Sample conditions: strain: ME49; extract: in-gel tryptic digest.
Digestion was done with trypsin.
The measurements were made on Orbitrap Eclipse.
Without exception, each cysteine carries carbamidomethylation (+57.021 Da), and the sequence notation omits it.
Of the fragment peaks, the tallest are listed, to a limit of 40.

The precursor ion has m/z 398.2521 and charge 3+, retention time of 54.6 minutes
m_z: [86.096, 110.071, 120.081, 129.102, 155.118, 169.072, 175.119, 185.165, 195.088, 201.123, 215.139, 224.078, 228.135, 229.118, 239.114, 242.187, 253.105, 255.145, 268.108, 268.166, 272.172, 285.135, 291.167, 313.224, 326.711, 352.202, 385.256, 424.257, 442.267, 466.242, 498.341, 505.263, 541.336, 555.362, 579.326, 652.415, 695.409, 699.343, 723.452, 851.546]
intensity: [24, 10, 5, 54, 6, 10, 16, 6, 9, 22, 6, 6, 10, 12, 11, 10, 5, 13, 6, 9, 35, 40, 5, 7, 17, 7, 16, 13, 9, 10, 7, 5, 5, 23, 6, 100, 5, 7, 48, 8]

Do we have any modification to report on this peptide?
No reportable modification.

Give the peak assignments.
175.119 y1 | 272.172 y2 | 385.256 y3 | 498.341 y4 | 555.362 y5 | 652.415 y6 | 326.711 y6²⁺ | 723.452 y7 | 851.546 y8 | 229.118 b2 | 541.336 b5 | 695.409 b7 | 255.145 y2-NH3 | 201.123 a2 | 242.187 internal LK | 268.166 internal PGI | 313.224 internal LKA | 442.267 internal ELKA | 86.096 imm(L/I)

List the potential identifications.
{"VELKAPGIIPR": "high, 99%"}

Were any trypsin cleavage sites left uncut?
1; cleavage was missed after K4.